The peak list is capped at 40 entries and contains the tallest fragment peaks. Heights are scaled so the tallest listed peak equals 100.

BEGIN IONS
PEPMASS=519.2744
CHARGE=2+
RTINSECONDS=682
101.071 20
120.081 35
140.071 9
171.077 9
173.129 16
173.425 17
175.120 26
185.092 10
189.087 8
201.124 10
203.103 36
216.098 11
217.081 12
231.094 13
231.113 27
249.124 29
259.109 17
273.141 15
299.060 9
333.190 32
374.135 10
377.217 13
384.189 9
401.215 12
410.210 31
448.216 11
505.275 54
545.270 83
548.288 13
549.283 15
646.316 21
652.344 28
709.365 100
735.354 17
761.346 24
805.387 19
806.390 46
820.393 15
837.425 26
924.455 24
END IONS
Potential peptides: {"LSQGFGATTR": "99%"}
Elemental formula: C44H72N14O15; Theoretical neutral mass: 1036.5302 Da; Bond coverage: 7 of 9; Observed mass: 1036.534 Da; Peptide ends: one end was not made by the enzyme
Matched peaks: y(1) 175.120 | y(3) 377.217 | y(5) 505.275 | y(6) 652.344 | y(7) 709.365 | y(8) 837.425 | y(9) 924.455 | b(2) 201.124 | y(8)-17 820.393 | y(8)-18^2 410.210 | a(2) 173.129 | int(TT-18) 185.092 | int(TT) 203.103 | int(SQ) 216.098 | Q immonium 101.071 | F immonium 120.081

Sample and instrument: The specimen is from Arabidopsis thaliana. Anti-FLAG affinity purification of Pol V from T87 cells, anion exchange, filter-aided urea/IAA processing, trypsin digestion; C18 nanoLC 60 min gradient, Q Exactive data-dependent top 10 HCD. The sample: strain: T87 cell line; material: cultured cells; genotype: stably expressing 3xFLAG-10xHis-NRPE1 and GFP; extract: anti-FLAG affinity purified Pol V complex; medium: JPL3 medium. Digestion: trypsin. MS instrument: Q Exactive | fragmentation: HCD.